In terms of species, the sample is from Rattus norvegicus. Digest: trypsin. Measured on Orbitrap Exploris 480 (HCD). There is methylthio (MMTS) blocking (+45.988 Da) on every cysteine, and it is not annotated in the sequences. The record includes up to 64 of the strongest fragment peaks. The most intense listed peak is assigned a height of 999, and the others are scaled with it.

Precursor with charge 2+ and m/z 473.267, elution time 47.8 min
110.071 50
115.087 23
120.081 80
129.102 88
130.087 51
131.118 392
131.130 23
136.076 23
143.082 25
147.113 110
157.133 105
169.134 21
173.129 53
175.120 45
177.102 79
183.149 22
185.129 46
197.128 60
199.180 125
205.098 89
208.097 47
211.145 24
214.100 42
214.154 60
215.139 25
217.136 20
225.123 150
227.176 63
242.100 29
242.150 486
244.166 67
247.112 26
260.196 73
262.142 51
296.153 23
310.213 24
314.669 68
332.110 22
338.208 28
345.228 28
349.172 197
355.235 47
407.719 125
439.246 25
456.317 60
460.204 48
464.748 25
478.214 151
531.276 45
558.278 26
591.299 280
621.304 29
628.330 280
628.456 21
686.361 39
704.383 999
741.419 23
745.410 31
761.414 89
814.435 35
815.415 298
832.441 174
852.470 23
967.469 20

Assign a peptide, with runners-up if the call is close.
LQLLESDK
Reliability: almost certain

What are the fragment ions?
129.102 = y1-H2O+, 130.087 = y1-NH3+, 147.113 = y1+, 199.180 = int(LL-CO), 214.154 = a2+, 225.123 = b2-NH3+, 227.176 = int(LL), 242.150 = b2+, 262.142 = y2+, 296.153 = y5++, 332.110 = int(ESD), 338.208 = b3-NH3+, 349.172 = y3+, 355.235 = b3+, 407.719 = y7-H2O++, 460.204 = y4-H2O+, 464.748 = parent-NH3++, 478.214 = y4+, 591.299 = y5+, 704.383 = y6+, 814.435 = y7-H2O+, 815.415 = y7-NH3+, 832.441 = y7+

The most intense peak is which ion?
The peak at m/z 704.383 comes from y6+, that is, the last 6 residues (LLESDK), charge 1+.

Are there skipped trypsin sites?
Zero missed sites.